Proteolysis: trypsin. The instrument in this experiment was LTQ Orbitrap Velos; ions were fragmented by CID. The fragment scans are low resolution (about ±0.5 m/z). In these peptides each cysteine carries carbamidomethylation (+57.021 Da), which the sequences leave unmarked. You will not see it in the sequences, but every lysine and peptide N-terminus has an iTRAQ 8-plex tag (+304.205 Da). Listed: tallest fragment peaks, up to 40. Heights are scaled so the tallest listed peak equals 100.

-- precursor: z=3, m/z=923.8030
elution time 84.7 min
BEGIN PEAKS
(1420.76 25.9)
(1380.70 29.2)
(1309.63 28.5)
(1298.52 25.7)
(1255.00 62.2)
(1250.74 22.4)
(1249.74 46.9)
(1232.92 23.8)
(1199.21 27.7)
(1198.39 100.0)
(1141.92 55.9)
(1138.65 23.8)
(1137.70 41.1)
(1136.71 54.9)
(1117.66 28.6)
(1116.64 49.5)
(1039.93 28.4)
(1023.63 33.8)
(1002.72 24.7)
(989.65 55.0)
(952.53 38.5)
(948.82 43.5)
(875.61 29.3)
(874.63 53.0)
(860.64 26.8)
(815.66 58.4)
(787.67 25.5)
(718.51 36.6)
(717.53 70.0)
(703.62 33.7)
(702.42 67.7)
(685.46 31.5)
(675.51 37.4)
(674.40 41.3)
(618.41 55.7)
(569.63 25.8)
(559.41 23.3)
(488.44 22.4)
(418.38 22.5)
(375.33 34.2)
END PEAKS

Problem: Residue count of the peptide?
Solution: 22 residues in total.

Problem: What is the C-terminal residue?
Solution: Residue: arginine (R).

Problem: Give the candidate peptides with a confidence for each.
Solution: EAIVSQM(ox)TEACLNQSLDALLSR
Reliability: secure

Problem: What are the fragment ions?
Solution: 1198.39 (b19 2+), 717.53 (b4), 1255.00 (b20 2+), 1141.92 (b18 2+), 618.41 (b3), 874.63 (y8), 1116.64 (y10), 948.82 (b14 2+), 674.40 (y6), 718.51 (b4 M+1), 375.33 (y3), 875.61 (y8 M+1), 1380.70 (b10), 1117.66 (y10 M+1), 1309.63 (b9), 1298.52 (b21 2+), 787.67 (y7), 1002.72 (y9), 559.41 (y5), 488.44 (y4)

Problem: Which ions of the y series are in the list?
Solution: y3, y4, y5, y6, y7, y8, y9 and y10.